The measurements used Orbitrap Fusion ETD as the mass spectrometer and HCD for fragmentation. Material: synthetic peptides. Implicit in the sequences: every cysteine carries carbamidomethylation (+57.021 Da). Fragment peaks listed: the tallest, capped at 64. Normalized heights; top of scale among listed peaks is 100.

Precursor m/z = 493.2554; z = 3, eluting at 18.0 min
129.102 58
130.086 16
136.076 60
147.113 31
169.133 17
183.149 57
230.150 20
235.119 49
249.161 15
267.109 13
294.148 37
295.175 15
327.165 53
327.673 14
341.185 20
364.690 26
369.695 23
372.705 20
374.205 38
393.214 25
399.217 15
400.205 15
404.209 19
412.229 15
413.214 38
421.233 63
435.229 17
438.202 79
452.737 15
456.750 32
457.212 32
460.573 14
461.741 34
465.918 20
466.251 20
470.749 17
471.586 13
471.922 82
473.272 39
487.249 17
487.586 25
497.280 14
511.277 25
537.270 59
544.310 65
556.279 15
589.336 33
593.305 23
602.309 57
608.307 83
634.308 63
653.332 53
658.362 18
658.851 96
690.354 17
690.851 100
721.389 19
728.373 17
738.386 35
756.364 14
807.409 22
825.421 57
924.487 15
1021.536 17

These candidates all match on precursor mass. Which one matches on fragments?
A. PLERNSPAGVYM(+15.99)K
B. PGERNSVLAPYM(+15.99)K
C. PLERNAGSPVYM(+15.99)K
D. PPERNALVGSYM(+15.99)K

C, that is, PLERNAGSPVYM(+15.99)K.

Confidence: confident, 99%
Ion assignments:
mz,ion
147.113,y1
294.148,y2
457.212,y3
556.279,y4
653.332,y5
327.165,y5 2+
634.308,y11 2+
690.851,y12 2+
341.185,b6 2+
738.386,b7
369.695,b7 2+
825.421,b8
413.214,b8 2+
461.741,b9 2+
1021.536,b10
511.277,b10 2+
129.102,y1-H2O
130.086,y1-NH3
230.150,y2-CH4SO
393.214,y3-CH4SO
589.336,y5-CH4SO
295.175,y5-CH4SO 2+
602.309,y11-CH4SO 2+
658.851,y12-CH4SO 2+
593.305,b5-NH3
807.409,b8-H2O
404.209,b8-H2O 2+
452.737,b9-H2O 2+
183.149,a2
471.922,prec-CH4SO 3+
487.249,prec-H2O 3+
136.076,Imm-Y
327.673,y5 2+ iso1
487.586,prec-H2O 3+ iso1